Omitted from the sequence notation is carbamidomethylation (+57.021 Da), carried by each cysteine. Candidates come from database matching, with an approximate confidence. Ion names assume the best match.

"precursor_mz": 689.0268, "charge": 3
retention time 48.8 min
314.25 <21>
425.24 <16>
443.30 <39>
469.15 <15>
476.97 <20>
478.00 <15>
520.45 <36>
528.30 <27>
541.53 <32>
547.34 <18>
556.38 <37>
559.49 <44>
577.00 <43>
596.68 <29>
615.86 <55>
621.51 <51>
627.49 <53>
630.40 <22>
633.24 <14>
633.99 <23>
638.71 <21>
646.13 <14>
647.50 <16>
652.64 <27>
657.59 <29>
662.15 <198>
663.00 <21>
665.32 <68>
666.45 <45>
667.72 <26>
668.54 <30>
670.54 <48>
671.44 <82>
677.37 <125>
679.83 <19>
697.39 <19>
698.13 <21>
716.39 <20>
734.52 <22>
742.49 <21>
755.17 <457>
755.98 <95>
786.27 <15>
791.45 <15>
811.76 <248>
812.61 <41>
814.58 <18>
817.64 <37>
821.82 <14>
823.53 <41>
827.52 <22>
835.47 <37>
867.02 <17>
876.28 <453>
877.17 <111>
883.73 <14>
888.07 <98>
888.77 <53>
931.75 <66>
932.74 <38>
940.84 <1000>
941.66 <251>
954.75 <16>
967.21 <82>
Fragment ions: 835.47 y8, 528.30 b5, 559.49 b10(2+), 615.86 b11(2+) +L, 823.53 b15(2+), 888.07 b16(2+) +E, 967.21 b18(2+) +GT, 716.39 y7-H2O
ID: VADLEKQVAYLTSKVEGTN (fairly confident, 90%)
PTMs: none | Molecular formula: C90H149N23O32 | Calculated mass: 2064.0739 Da | Precursor error: -7.4 ppm | Matched intensity: 9% | Cleavages seen: 6 of 18 | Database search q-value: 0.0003 | Protein match: SPbeta prophage-derived stress response protein SCP1 (yorD, P68575) | Residues: 86-104

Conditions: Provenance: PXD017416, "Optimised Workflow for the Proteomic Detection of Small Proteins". The sample was prepared from Bacillus subtilis subsp. subtilis str. 168. Conditions of this sample: strain: 168 trp+; material: cells (intracellular proteins); extract: Arg-C digest; method: LTQ Orbitrap Elite, CID. These are CID spectra. Fragment m/z values are accurate only to about 0.5.